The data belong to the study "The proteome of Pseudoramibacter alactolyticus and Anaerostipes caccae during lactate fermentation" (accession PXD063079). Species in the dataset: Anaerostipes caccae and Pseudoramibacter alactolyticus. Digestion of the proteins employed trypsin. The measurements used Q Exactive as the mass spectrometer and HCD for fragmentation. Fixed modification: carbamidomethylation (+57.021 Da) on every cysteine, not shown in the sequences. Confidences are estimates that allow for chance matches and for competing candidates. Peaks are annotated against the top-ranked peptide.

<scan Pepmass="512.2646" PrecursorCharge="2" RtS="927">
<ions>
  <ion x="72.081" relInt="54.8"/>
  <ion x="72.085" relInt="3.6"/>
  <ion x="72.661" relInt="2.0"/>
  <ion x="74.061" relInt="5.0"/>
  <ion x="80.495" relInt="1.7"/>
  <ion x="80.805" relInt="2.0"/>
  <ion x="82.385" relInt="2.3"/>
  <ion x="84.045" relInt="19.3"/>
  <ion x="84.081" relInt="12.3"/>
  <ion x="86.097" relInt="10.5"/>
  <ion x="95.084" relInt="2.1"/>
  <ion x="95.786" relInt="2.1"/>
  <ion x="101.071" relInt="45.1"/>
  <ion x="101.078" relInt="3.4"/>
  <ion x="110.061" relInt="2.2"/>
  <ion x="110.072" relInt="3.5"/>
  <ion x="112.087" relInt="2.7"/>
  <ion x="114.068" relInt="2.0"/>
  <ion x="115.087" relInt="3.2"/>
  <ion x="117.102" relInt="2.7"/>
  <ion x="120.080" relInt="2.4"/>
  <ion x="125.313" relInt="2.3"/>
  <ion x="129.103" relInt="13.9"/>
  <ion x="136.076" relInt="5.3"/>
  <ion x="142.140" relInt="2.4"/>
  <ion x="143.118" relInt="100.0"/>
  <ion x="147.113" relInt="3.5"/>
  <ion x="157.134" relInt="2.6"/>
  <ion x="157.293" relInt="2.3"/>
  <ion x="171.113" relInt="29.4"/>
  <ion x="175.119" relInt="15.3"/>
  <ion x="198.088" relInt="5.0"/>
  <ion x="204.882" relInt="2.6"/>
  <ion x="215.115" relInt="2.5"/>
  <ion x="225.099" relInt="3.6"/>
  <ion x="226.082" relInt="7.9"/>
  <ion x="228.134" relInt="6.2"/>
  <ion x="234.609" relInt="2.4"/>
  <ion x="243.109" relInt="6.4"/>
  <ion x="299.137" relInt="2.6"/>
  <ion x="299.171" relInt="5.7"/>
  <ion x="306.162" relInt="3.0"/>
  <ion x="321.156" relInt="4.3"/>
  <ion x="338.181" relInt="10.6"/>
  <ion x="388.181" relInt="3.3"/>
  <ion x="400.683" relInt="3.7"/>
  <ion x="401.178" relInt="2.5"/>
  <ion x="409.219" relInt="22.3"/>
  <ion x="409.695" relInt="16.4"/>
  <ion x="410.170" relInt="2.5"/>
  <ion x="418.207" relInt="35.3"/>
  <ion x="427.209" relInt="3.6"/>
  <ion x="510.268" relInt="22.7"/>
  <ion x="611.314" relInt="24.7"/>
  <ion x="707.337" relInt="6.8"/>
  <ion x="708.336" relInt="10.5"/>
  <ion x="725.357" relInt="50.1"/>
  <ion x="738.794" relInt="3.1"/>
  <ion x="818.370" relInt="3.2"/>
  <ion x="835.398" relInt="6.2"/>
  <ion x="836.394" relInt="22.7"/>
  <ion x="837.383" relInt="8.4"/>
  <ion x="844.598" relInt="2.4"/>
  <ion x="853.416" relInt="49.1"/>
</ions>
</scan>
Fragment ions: 143.118 -> a2+, 72.081 -> V immonium, 725.357 -> y6+, 853.416 -> y7+, 101.071 -> Q immonium, 418.207 -> y7-H2O++, 171.113 -> b2+, 611.314 -> y5+, 510.268 -> y4+, 836.394 -> y7-NH3+, 409.219 -> y3+, 84.045 -> Q-NH3 immonium, 175.119 -> y1+, 338.181 -> y2+, 708.336 -> y6-NH3+, 243.109 -> QN internal, 835.398 -> y7-H2O+, 228.134 -> VQ internal, 299.171 -> b3+, 136.076 -> Y immonium, 74.061 -> T immonium, 321.156 -> y2-NH3+, 427.209 -> y7++, 388.181 -> NTTA internal, 306.162 -> y5++, 112.087 -> R-NH3 immonium, 215.115 -> QN-CO internal
Hits:
1. AVQNTTAYR, 0.99
Formula: C43H70N14O15 | Precursor error: +0.1 ppm | Share of listed intensity explained: 78% | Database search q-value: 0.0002 | Protein match: Bacterial pre-peptidase domain protein (ANACAC_00641, B0MAR5) | Measured neutral mass: 1022.515 Da